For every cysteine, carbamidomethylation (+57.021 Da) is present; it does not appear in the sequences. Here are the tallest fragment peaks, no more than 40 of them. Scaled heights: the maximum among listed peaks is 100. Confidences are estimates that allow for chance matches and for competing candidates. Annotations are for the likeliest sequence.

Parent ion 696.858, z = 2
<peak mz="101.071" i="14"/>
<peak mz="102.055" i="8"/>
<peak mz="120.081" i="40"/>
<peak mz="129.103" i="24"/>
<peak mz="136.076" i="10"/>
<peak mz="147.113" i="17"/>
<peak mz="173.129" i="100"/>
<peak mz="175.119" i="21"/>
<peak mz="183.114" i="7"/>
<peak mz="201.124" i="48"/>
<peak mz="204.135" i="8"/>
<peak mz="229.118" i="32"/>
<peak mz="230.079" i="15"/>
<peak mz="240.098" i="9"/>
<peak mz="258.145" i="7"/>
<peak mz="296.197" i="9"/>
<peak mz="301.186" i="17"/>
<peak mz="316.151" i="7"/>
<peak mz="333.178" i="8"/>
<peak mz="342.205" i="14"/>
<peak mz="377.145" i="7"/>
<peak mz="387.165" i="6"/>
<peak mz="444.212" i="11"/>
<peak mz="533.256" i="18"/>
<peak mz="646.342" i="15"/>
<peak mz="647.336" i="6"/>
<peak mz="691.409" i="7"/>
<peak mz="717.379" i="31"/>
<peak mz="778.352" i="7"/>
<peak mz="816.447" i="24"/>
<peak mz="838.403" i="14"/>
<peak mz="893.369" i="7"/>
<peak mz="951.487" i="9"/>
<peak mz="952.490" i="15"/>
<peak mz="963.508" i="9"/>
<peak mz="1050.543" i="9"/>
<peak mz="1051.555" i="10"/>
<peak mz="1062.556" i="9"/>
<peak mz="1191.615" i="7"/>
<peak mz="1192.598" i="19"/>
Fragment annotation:
147.113: y1 +K
333.178: y3 +GE
533.256: y5 +AT[Formyl]
646.342: y6 +L
717.379: y7 +A
816.447: y8 +V
963.508: y9 +F
201.124: b2 +TV
316.151: b3 +D
129.103: y1-H2O
258.145: y2-H2O
444.212: y4-H2O
183.114: b2-H2O
173.129: a2
230.079: internal DN
377.145: internal DNF
102.055: E immonium
120.081: F immonium
Proposed sequence: TVDNFVALAT[Formyl]GEK
Probability: 0.90
Other candidates: nothing close
Molecular formula: C61H97N15O22
Theoretical neutral mass: 1391.6933 Da
Explained intensity: 60%
Backbone bonds with an ion: 9 of 12
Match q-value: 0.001
Protein's organism: Homo sapiens
Precursor neutral mass: 1391.701 Da
Residues whose order the peaks leave open: T1-V2, A9-T10, G11-E12

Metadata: The sample material stems from Homo sapiens. Sample details: strain: VCaP; material: prostate cancer cell line. Digested with trypsin. The mass spectrometer used was Q Exactive Plus, with HCD as the fragmentation method.